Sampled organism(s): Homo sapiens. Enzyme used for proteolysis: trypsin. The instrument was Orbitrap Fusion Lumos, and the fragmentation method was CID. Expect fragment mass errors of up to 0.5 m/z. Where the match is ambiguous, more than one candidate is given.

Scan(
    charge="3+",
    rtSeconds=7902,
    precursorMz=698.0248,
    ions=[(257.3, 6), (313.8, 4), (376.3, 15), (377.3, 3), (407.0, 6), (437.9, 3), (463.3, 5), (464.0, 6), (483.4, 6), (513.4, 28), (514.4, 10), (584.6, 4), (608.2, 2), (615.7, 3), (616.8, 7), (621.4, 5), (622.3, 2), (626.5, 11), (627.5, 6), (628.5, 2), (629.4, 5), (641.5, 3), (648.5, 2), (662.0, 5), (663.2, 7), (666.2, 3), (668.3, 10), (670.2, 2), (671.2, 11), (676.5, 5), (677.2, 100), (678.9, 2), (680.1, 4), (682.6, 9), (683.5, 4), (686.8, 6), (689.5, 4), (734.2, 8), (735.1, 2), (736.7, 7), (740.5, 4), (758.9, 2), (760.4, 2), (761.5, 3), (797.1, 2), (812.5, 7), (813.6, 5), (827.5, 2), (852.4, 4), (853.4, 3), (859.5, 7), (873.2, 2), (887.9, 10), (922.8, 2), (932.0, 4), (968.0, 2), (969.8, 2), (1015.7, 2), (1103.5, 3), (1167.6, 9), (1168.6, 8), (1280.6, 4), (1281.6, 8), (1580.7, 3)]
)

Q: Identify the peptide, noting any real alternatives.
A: [TMT6plex]-EM[Oxidation]DAC[Carbamidomethyl]LSDIWLHK[TMT6plex] 99%

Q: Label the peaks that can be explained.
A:
257.3: y2^2
313.8: y3^2
376.3: y1
377.3: y1 isotope
407.0: y4^2
483.4: b6^2
513.4: y2
514.4: y2 isotope
621.4: b3
622.3: b3 isotope
626.5: y3
734.2: b10^2
736.7: y10^2
812.5: y4
852.4: b5
1167.6: b8
1168.6: b8 isotope
1280.6: b9

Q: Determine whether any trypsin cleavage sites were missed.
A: Count: 0.